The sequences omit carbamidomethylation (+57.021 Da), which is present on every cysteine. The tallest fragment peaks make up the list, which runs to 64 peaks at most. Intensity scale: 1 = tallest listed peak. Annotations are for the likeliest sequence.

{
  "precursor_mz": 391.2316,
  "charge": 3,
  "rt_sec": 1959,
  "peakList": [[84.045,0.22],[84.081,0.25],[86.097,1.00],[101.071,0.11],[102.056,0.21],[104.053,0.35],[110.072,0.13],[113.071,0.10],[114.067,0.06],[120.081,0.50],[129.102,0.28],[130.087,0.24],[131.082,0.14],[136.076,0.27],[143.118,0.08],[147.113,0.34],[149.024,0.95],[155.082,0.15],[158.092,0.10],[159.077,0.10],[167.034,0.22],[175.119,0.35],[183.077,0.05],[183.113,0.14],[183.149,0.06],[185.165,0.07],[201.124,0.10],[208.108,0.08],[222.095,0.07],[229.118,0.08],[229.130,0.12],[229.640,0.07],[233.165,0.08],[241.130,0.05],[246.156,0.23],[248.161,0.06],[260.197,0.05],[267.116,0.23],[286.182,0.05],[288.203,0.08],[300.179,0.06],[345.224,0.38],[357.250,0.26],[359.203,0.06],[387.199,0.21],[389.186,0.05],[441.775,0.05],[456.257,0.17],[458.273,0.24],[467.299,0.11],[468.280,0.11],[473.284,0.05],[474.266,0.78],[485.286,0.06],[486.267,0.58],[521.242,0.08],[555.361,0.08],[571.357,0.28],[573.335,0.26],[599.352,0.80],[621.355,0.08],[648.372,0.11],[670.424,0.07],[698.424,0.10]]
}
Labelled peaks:
175.119,y(1) +R
246.156,y(2) +A
345.224,y(3) +V
474.266,y(4) +E
573.335,y(5) +V
387.199,b(3) +TRE
486.267,b(4) +V
599.352,b(5) +L
300.179,b(5)++
698.424,b(6) +V
158.092,y(1)-NH3
229.130,y(2)-NH3
456.257,y(4)-H2O
241.130,b(2)-NH3
359.203,a(3)
458.273,a(4)
571.357,a(5)
670.424,a(6)
201.124,int. EV-CO
229.118,int. EV
84.045,imm(E-H2O)
86.097,imm(L/I)
102.056,imm(E)
First choice: TREVLVEVAR [0.99]
Theoretical neutral mass: 1170.6721 Da
Cleavages seen: 7 of 9
Organism: Dicentrarchus labrax
Order not shown by the fragments: T1-E3

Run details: Sample origin: Dicentrarchus labrax. The sample: material: liver; time: 85 days of feeding. Proteolysis: trypsin. Instrument | Q Exactive.